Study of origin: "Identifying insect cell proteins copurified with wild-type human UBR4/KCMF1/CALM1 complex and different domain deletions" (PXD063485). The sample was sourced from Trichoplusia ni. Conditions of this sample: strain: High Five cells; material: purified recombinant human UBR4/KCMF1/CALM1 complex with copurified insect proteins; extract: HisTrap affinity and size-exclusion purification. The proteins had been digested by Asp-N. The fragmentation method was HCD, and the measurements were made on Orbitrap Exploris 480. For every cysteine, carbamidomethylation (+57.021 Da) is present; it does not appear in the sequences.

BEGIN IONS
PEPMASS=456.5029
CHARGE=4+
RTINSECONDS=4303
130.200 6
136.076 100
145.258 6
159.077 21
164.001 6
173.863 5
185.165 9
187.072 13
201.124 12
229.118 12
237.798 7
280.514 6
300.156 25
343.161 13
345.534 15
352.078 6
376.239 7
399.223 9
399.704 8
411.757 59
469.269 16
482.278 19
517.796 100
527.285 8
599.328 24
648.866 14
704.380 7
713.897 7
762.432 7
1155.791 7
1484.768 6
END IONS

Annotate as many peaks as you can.
411.757: y7++ | 469.269: y8++ +D | 517.796: y9++ +P | 345.534: y9+++ | 599.328: y10++ +Y | 648.866: y11++ +V | 762.432: y13++ +VQ | 187.072: b2+ +DA | 300.156: b3+ +L | 399.223: b4+ +V | 527.285: b5+ +Q | 704.380: y12-NH3++ | 159.077: a2+ | 136.076: imm Y

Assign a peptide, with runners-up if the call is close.
#1 DALVQVYPDGIRHIRA (0.99)

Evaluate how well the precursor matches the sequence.
Taking 456.5035 as the calculated m/z, the error equals -1.4 ppm.

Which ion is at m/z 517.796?
m/z 517.796 is y9++: the last 9 residues (PDGIRHIRA), charge 2+.